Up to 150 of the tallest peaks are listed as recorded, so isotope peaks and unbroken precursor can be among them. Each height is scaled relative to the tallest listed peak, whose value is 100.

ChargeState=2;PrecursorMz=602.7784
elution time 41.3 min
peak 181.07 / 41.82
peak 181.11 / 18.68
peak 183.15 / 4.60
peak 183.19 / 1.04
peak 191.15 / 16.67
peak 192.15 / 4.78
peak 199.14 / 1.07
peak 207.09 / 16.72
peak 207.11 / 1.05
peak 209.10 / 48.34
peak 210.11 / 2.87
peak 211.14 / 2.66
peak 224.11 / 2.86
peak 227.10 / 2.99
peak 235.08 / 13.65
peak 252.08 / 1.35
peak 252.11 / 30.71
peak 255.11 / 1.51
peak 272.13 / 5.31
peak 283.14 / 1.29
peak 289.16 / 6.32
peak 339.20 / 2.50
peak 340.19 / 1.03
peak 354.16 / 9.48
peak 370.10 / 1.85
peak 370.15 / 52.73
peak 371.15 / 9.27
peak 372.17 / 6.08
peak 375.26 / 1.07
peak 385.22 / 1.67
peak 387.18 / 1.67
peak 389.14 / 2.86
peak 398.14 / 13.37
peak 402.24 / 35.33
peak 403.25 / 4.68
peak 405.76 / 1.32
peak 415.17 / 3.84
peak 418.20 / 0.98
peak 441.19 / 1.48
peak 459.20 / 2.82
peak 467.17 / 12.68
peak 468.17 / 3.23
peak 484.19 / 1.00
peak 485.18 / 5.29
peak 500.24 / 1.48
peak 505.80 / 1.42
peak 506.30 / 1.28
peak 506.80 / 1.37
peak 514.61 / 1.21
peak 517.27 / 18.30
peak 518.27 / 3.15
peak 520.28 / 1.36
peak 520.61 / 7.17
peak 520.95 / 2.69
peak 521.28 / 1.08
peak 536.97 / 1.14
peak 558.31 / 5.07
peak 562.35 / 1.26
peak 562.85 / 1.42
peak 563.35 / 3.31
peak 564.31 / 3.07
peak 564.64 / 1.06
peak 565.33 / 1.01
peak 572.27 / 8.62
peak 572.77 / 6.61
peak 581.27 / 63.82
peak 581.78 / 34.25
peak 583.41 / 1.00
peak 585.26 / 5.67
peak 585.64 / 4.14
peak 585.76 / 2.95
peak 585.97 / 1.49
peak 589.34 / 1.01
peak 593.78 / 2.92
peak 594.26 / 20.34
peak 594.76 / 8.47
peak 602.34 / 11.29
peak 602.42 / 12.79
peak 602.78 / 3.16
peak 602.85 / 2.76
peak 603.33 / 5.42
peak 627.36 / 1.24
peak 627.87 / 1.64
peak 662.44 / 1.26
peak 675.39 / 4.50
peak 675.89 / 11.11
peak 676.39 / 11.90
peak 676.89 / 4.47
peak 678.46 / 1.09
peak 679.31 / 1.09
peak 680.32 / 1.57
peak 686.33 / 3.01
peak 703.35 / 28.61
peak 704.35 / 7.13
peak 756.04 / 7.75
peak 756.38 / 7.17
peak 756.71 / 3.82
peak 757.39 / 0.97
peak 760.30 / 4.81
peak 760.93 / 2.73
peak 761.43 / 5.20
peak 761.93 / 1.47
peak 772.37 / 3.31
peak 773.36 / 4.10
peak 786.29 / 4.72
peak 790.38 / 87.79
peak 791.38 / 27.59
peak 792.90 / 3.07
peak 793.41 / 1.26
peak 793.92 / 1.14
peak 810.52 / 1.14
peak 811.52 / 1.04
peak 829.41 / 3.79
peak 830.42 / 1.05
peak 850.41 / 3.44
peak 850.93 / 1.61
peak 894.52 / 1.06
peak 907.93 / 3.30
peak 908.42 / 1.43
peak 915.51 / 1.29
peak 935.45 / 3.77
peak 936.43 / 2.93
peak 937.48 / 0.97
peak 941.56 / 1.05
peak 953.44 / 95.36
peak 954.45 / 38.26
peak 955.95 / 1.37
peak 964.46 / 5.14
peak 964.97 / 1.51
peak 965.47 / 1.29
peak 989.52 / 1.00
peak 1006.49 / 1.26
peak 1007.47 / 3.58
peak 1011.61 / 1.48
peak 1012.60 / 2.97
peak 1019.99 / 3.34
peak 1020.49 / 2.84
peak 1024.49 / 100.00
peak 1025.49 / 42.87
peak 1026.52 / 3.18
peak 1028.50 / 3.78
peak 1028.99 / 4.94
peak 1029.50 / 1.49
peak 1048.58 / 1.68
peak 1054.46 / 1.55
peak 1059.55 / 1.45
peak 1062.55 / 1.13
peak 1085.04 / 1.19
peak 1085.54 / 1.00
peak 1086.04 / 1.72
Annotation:
m/z 289.16: y2 +NR
m/z 402.24: y3 +I
m/z 517.27: y4 +D
m/z 703.35: y5 +W
m/z 790.38: y6 +S
m/z 953.44: y7 +Y
m/z 1024.49: y8 +A
m/z 181.07: b1 +(+43.01)-H
m/z 252.11: b2 +A
m/z 415.17: b3 +Y
m/z 272.13: y2-NH3
m/z 385.22: y3-NH3
m/z 500.24: y4-NH3
m/z 772.37: y6-H2O
m/z 773.36: y6-NH3
m/z 936.43: y7-NH3
m/z 484.19: b4-H2O
m/z 224.11: a2
m/z 387.18: a3
m/z 593.78: precursor-H2O++
m/z 594.26: precursor-NH3++
m/z 602.78: precursor++
m/z 389.14: int(SWD)
m/z 403.25: y3 isotope
m/z 518.27: y4 isotope
m/z 594.76: precursor-NH3++ isotope
m/z 704.35: y5 isotope
m/z 791.38: y6 isotope
m/z 954.45: y7 isotope
m/z 1025.49: y8 isotope
Call: (+43.01)-HAYSWDINR
Confidence in the match: secure, 99%
Mods: carbamylation on the N-terminus; Bonds covered: 7 of 8; Source protein: Nuclear pore complex protein Nup133 (NUP133, Q8WUM0); Position in protein: 306-314; Organism: Homo sapiens; Residues whose order the peaks leave open: N8-R9

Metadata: Source organism: Homo sapiens. Recorded for this sample: strain: BT-474; material: cultured breast cancer cells; extract: full proteome, hydrophilic strong anion exchange fractionation; fraction: 16. The peptides result from digestion with trypsin. Fragmentation | HCD.